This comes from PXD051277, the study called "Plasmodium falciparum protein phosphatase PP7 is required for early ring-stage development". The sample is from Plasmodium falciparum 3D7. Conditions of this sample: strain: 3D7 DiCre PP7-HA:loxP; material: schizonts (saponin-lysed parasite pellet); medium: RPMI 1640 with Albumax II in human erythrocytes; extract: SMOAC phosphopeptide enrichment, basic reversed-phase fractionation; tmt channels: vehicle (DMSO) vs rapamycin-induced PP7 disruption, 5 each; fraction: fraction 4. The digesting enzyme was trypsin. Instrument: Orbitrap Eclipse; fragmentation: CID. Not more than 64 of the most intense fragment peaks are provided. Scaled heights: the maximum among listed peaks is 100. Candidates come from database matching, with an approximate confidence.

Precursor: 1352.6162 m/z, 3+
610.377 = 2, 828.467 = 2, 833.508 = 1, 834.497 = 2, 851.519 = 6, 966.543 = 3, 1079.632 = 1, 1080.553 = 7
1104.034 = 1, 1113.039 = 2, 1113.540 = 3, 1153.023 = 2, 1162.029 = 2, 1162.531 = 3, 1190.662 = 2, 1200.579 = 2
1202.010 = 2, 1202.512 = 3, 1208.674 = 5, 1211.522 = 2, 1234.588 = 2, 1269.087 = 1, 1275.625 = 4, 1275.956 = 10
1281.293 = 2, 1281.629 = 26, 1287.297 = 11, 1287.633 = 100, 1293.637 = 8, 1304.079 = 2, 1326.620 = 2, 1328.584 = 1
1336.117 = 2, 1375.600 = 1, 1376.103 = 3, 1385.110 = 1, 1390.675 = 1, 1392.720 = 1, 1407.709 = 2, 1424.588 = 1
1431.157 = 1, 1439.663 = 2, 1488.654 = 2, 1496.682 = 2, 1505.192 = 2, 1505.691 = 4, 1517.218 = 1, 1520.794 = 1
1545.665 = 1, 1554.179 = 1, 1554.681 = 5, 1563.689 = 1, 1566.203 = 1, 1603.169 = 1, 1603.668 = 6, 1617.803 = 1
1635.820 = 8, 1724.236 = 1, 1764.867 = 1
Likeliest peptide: (tmt)-ELNLEHDNNVLDEYNS(ph)RNSS(ph)DEIDQIFSK(tmt) (confidence 40%) or (tmt)-ELNLEHDNNVLDEYNSRNS(ph)S(ph)DEIDQIFSK(tmt) (confidence 35%) or (tmt)-ELNLEHDNNVLDEYNS(ph)RNS(ph)SDEIDQIFSK(tmt) (confidence 10%)
Source protein: Uncharacterized protein (PF3D7_1014900, Q8IJP6)
Residues: 409-437
Measured neutral mass: 4054.827 Da
Fragment matches, assuming the first:
610.377 = 2 y3, 828.467 = 2 b5, 833.508 = 1 y5-H2O, 834.497 = 2 y5-NH3, 851.519 = 6 y5, 966.543 = 3 y6, 1079.632 = 1 y7, 1080.553 = 7 b7
1104.034 = 1 ?, 1113.039 = 2 ?, 1113.540 = 3 ?, 1153.023 = 2 ?, 1162.029 = 2 y17-H3PO4^2, 1162.531 = 3 y17-H3PO4^2+i, 1190.662 = 2 y8-H2O, 1200.579 = 2 ?
1202.010 = 2 y17-H2O^2, 1202.512 = 3 y17-NH3^2, 1208.674 = 5 y8, 1211.522 = 2 ?, 1234.588 = 2 b19-H3PO4^2, 1269.087 = 1 ?, 1275.625 = 4 ?, 1275.956 = 10 ?
1281.293 = 2 ?, 1281.629 = 26 ?, 1287.297 = 11 ?, 1287.633 = 100 ?, 1293.637 = 8 ?, 1304.079 = 2 ?, 1326.620 = 2 ?, 1328.584 = 1 ?
1336.117 = 2 ?, 1375.600 = 1 b21-H3PO4^2, 1376.103 = 3 b21-H3PO4^2+i, 1385.110 = 1 ?, 1390.675 = 1 b10-NH3, 1392.720 = 1 y10-H3PO4, 1407.709 = 2 b10, 1424.588 = 1 b21^2
1431.157 = 1 ?, 1439.663 = 2 y22-H3PO4^2, 1488.654 = 2 y22^2, 1496.682 = 2 ?, 1505.192 = 2 ?, 1505.691 = 4 ?, 1517.218 = 1 ?, 1520.794 = 1 b11
1545.665 = 1 b23^2, 1554.179 = 1 b24-H3PO4^2, 1554.681 = 5 ?, 1563.689 = 1 ?, 1566.203 = 1 ?, 1603.169 = 1 b24^2, 1603.668 = 6 ?, 1617.803 = 1 b12-H2O
1635.820 = 8 b12, 1724.236 = 1 ?, 1764.867 = 1 b13